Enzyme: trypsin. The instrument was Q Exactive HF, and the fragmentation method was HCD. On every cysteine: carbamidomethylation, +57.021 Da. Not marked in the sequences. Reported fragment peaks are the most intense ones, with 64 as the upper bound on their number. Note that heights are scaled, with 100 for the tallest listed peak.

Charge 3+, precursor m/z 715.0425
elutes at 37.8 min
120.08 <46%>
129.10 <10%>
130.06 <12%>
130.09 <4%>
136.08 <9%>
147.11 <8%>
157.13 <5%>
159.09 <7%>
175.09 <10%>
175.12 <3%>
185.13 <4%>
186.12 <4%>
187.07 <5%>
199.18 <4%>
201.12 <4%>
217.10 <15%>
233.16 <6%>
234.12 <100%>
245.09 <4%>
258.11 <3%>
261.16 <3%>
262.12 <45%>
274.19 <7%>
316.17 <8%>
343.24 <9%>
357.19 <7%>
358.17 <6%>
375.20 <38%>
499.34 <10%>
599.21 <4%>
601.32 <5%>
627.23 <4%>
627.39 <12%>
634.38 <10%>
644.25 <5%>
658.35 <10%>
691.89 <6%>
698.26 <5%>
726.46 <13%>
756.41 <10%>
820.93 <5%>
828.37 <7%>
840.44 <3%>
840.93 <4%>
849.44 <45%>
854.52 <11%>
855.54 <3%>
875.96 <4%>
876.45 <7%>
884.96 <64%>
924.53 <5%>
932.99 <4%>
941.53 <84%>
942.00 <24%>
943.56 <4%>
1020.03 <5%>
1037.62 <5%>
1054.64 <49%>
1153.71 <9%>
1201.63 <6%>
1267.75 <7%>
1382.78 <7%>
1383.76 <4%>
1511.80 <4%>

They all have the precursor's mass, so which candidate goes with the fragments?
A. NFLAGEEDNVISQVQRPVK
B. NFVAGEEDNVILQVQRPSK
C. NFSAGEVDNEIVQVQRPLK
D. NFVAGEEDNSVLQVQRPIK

The answer is A. For the b and y ions, the match counts are 19 for A, 2 for B, 2 for C and 2 for D.

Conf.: 99%
Marked peaks:
ion	m/z
immonium F	120.08
y1-H2O	129.10
y1-NH3	130.09
y1	147.11
int LA-CO	157.13
int LA	185.13
int GE	187.07
int IS	201.12
int FL-CO	233.16
a2	234.12
b2-NH3	245.09
int AGE	258.11
int FL	261.16
b2	262.12
y3	343.24
b3-H2O	357.19
b3-NH3	358.17
b3	375.20
y4	499.34
y5	627.39
y11++	634.38
y12++	691.89
y6	726.46
y13++	756.41
y14++	820.93
y15-H2O++	840.44
y15-NH3++	840.93
y15++	849.44
y7	854.52
y16-H2O++	875.96
y16-NH3++	876.45
y16++	884.96
y8-NH3	924.53
y17-NH3++	932.99
y9-NH3	1037.62
y9	1054.64
y10	1153.71
y11	1267.75
y12	1382.78
y13	1511.80